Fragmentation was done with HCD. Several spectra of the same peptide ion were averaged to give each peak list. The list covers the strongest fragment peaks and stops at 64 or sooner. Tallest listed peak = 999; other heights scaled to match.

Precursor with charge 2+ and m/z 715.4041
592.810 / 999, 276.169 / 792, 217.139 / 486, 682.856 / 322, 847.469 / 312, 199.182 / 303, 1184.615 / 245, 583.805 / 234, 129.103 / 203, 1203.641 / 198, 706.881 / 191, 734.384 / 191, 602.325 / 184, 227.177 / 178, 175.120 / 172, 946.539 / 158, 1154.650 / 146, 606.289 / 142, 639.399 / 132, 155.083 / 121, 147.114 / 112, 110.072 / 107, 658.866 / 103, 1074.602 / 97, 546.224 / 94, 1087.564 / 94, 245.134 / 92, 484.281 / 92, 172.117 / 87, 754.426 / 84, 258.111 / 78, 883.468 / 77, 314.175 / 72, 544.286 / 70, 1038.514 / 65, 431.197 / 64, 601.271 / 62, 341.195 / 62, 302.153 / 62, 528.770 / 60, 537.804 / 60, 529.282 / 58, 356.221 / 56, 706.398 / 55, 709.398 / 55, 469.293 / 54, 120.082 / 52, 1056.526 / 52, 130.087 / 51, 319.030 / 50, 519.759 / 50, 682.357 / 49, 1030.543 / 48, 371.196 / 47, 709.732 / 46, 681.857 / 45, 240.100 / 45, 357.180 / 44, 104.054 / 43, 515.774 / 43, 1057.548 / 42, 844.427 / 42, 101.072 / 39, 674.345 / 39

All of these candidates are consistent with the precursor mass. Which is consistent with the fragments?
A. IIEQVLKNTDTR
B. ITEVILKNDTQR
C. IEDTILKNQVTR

A - IIEQVLKNTDTR. Tally of matched b and y ions: 15 for A, 2 for B and 4 for C.

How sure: 99%
Annotation: [(101.072, "imm Q"), (175.120, "y(1)"), (199.182, "a(2)"), (227.177, "b(2)"), (240.100, "int EQ-H2O"), (258.111, "int EQ"), (276.169, "y(2)"), (356.221, "b(3)"), (357.180, "int EQV"), (371.196, "int IEQ"), (484.281, "b(4)"), (537.804, "y(9)++"), (602.325, "y(10)++"), (606.289, "y(5)"), (658.866, "y(11)++"), (706.398, "precursor-H2O++"), (734.384, "y(6)"), (847.469, "y(7)"), (946.539, "y(8)"), (1074.602, "y(9)"), (1154.650, "b(10)"), (1203.641, "y(10)")]